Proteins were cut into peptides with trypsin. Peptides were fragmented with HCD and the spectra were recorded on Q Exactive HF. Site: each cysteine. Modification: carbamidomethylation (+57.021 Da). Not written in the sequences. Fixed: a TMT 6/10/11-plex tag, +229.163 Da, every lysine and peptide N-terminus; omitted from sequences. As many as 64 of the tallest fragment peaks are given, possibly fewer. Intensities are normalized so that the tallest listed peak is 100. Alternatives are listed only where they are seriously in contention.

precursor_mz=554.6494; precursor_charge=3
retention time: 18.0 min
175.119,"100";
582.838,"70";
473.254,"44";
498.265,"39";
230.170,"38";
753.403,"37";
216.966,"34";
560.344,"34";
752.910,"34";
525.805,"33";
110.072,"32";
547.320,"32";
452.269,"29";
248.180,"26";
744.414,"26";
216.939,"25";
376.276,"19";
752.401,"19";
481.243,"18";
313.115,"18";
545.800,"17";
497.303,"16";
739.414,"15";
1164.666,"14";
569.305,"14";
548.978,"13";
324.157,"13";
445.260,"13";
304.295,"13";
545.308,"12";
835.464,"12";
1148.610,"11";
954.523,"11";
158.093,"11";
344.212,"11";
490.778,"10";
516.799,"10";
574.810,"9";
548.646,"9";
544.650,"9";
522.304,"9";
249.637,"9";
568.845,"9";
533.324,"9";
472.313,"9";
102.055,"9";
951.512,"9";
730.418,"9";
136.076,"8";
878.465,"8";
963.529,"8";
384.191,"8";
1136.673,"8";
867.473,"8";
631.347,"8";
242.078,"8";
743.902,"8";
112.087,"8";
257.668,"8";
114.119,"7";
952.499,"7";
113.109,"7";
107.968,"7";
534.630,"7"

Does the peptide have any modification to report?
No, nothing to report.

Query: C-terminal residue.
It is arginine (R).

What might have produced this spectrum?
QRPPSGAGLAPPER
Confidence: 99%

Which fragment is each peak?
- immonium E, 102.06
- immonium R-NH3, 112.09
- y1-NH3, 158.09
- y1, 175.12
- whole tag, 230.17
- y4^2, 249.64
- b2^2, 257.67
- internal PPE, 324.16
- y3-NH3, 384.19
- y4-NH3, 481.24
- b8^2, 490.78
- b2-NH3, 497.30
- y4, 498.27
- b9^2, 547.32
- p-H2O^3, 548.65
- p-NH3^3, 548.98
- y5, 569.31
- y12^2, 574.81
- b10^2, 582.84
- y7, 739.41
- b13^2, 744.41
- b6-NH3, 835.46
- y9, 867.47
- b8-NH3, 963.53
- a10, 1136.67
- y12, 1148.61
- b10, 1164.67

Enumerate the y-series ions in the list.
y1, y4, y5, y7, y9 and y12.

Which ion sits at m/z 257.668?
The peak at m/z 257.668 comes from b2^2, that is, the first 2 residues (QR), charge 2+.

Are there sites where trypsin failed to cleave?
Missed sites: 0.

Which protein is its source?
Membrane-bound transcription factor site-1 protease (Mbtps1, Q9WTZ3), residues 886 to 899.